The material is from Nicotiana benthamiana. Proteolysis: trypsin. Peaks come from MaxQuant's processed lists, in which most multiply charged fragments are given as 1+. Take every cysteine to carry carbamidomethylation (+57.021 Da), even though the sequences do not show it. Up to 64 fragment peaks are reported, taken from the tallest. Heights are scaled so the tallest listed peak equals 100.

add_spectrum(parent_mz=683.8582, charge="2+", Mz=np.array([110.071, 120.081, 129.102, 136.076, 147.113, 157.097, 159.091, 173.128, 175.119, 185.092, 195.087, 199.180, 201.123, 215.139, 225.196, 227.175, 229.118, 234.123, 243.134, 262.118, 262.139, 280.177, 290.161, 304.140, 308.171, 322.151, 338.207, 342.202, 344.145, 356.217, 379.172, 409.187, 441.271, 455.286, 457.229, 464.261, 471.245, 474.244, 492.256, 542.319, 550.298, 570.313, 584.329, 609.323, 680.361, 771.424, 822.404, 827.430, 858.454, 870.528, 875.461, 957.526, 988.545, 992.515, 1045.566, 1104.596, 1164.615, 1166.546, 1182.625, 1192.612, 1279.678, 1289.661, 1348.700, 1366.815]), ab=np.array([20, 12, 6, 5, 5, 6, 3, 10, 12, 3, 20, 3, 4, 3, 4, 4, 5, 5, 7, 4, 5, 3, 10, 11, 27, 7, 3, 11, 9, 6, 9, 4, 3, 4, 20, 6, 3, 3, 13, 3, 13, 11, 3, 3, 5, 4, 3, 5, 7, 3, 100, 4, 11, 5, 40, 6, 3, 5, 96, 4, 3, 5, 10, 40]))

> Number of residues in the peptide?
A total of 12 residues.

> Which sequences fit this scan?
SPHGIPIDFLDR
ID confidence: 99%

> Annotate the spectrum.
[(175.119, "y1 +R"), (550.298, "y4 +FLD"), (875.461, "y7 +PID"), (988.545, "y8 +I"), (1045.566, "y9 +G"), (1182.625, "y10 +H"), (1279.678, "y11 +P"), (185.092, "b2 +SP"), (322.151, "b3 +H"), (379.172, "b4 +G"), (492.256, "b5 +I"), (1164.615, "y10-H2O"), (304.140, "b3-H2O"), (474.244, "b5-H2O"), (157.097, "a2"), (464.261, "a5"), (195.087, "HG internal"), (201.123, "ID-CO internal"), (229.118, "ID internal"), (308.171, "HGI internal"), (110.071, "imm H"), (120.081, "imm F")]

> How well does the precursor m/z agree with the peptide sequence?
Calculated m/z: 683.8593; error: -1.6 ppm.

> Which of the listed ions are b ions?
b2, b3, b4 and b5.

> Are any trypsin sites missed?
None were missed.